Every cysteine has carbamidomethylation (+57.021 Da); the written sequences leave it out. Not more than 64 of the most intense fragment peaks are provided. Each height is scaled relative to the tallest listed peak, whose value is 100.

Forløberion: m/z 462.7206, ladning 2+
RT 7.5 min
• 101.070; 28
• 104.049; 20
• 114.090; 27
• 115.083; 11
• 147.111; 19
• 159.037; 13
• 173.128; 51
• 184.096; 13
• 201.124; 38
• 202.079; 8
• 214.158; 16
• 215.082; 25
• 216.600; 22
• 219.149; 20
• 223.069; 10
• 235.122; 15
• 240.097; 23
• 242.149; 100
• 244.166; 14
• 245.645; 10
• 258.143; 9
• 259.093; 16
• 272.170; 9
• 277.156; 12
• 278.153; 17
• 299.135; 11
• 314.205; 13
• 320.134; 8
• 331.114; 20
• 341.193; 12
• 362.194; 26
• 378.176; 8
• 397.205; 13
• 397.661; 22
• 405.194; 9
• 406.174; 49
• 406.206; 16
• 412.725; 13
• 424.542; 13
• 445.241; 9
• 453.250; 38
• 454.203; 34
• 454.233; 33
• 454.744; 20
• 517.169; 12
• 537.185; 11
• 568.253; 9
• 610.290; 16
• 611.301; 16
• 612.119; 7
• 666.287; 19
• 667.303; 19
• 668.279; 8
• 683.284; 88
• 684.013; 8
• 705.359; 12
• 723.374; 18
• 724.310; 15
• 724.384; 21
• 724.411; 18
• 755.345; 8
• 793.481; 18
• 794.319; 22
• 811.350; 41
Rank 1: LQDYEEK - 99%
Formula: C40H61N9O16 | Theoretical neutral mass: 923.4236 Da | Mass error: +3.3 ppm | Share of listed intensity explained: 34% | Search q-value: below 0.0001 | Protein match: Ezrin (EZR, P15311) | Residues: 351-357 | Protein's organism: Homo sapiens | Measured neutral mass: 923.427 Da | Stretches of unproven order: none
Annotated peaks: {"b(2)": 242.149, "y(5)": 683.284, "y(6)(2+)": 406.174, "y(6)": 811.350, "precursor-17(2+)": 454.203, "imm(Q)": 101.070, "y(6)-17": 794.319, "y(6)-17(2+)": 397.661, "y(1)": 147.111, "a(2)": 214.158, "y(4)": 568.253, "y(3)": 405.194, "y(2)-18": 258.143}

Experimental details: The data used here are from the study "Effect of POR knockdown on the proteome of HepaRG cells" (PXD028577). Organism: Homo sapiens. Proteomic effects of CRISPR/Cas9-mediated POR knockdown in the human hepatic cell line HepaRG were studied. Two independent POR knockdown lines were compared with a vector control line using label-free LC-MS/MS, with three biological replicates each. The sample: strain: HepaRG; material: differentiated HepaRG cells. Enzymatic digestion was performed using trypsin. MS instrument: 6550 iFunnel Q-TOF LC/MS.